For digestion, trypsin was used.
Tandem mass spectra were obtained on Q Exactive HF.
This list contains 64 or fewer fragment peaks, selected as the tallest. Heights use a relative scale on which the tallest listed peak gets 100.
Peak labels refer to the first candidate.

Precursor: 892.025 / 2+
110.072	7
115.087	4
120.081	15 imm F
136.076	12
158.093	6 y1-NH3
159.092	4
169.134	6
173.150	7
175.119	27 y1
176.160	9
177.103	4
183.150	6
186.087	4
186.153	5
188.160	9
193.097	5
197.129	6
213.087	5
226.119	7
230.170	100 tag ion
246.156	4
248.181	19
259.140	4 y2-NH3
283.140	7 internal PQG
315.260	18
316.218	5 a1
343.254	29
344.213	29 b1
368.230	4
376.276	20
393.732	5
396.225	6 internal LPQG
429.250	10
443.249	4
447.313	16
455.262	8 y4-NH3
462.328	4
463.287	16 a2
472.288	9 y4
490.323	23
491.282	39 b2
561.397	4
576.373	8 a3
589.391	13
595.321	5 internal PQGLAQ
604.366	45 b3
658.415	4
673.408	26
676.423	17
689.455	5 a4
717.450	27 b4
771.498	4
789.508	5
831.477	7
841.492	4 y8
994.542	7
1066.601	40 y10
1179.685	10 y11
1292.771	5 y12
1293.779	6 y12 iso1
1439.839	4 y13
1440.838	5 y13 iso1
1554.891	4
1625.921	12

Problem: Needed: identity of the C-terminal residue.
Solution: Arginine, i.e. R.

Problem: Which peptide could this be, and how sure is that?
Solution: [+229.1629]-NFLLPQGLAQPVTR - near certain

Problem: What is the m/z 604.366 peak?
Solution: The signal at m/z 604.366 corresponds to b3, namely the first 3 residues (NFL), charge 1+.

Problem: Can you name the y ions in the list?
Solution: y1, y4, y8, y10, y11, y12 and y13.

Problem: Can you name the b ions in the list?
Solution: b1, b2, b3 and b4.

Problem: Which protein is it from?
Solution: Large ribosomal subunit protein bL9 (rplI, Q31K30), residues 32 to 45.